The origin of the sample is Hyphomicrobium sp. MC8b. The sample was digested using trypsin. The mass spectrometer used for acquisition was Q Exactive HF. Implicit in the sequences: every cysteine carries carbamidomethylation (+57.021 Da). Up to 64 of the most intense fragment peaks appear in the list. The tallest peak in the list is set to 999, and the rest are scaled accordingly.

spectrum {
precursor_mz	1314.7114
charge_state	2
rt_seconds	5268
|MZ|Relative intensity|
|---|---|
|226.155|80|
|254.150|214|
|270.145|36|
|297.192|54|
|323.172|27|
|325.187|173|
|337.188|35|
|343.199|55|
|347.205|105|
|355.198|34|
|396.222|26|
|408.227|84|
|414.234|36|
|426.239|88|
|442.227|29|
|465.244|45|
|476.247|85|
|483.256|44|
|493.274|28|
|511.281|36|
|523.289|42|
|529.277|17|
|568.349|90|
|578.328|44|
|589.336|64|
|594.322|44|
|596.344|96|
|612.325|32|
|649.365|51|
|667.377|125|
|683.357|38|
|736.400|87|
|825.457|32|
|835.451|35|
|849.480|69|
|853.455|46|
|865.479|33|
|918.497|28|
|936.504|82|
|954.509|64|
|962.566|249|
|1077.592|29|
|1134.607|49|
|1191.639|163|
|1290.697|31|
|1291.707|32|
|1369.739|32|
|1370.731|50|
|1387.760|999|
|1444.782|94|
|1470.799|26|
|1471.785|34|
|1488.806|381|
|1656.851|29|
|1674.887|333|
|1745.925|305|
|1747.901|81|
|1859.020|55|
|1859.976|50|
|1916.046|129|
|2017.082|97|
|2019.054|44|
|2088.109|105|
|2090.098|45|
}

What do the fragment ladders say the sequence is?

Precursor m/z = 1314.7114, charge = 2+, neutral mass = 2627.408 Da.

y ladder (C-terminus first), start = water + proton (19.018):
y ion 347.205: +328.187 = residues not identified by this step
y ion 476.247: +129.042 = E
y ion 589.336: +113.089 = L/I
y ion 736.400: +147.064 = F
y ion 849.480: +113.080 = L/I
y ion 962.566: +113.086 = L/I
y ion 1077.592: +115.026 = D
y ion 1134.607: +57.015 = G
y ion 1191.639: +57.032 = G
y ion 1290.697: +99.058 = V
y ion 1387.760: +97.063 = P
y ion 1488.806: +101.046 = T
y ion 1674.887: +186.081 = W
y ion 1745.925: +71.038 = A
y ion 1859.020: +113.095 = L/I
y ion 1916.046: +57.026 = G
y ion 2017.082: +101.036 = T
y ion 2088.109: +71.027 = A
MH+ exceeds the last y ion by 540.31, corresponding to residues not identified by this step

With a proton (1.007) as the starting point, the b ladder from the N-terminus reads:
b ion 442.227: +441.220 = residues not identified by this step
b ion 612.325: +170.098 = a gap, perhaps A + V, or G + L/I
b ion 954.509: +342.184 = a gap, perhaps R + W

b 442.227 plus y 2088.109 differs from the neutral mass plus two protons by 99.09 = V

So far the sequence reads <441.220>VATGLAWTPVGGDLLFLE<328.187>, with masses in place of the unread parts. I and L are not distinguished.

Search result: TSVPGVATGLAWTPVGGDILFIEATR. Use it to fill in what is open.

441.220 Da is TSVPG, whose residues add up to 441.222.
328.187 Da is ATR, whose residues add up to 328.186.
Total: 2627.396 Da calculated, 2627.408 Da from the precursor.

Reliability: confident
Peaks accounted for:
- 254.150: int(VPG)
- 270.145: b3-H2O
- 325.187: int(PGVA)
- 343.199: int(ATGL)
- 347.205: y3
- 355.198: int(TPVG)
- 414.234: a5
- 442.227: b5
- 476.247: y4
- 483.256: int(PGVATG)
- 523.289: b6-H2O
- 589.336: y5
- 594.322: b7-H2O
- 612.325: b7
- 736.400: y6
- 849.480: y7
- 865.479: b10-H2O
- 936.504: b11-H2O
- 954.509: b11
- 962.566: y8
- 1077.592: y9
- 1134.607: y10
- 1191.639: y11
- 1290.697: y12
- 1291.707: y12 13C
- 1369.739: y13-H2O
- 1370.731: y13-NH3
- 1387.760: y13
- 1470.799: y14-H2O
- 1471.785: y14-NH3
- 1488.806: y14
- 1656.851: y15-H2O
- 1674.887: y15
- 1745.925: y16
- 1859.020: y17
- 1916.046: y18
- 2017.082: y19
- 2088.109: y20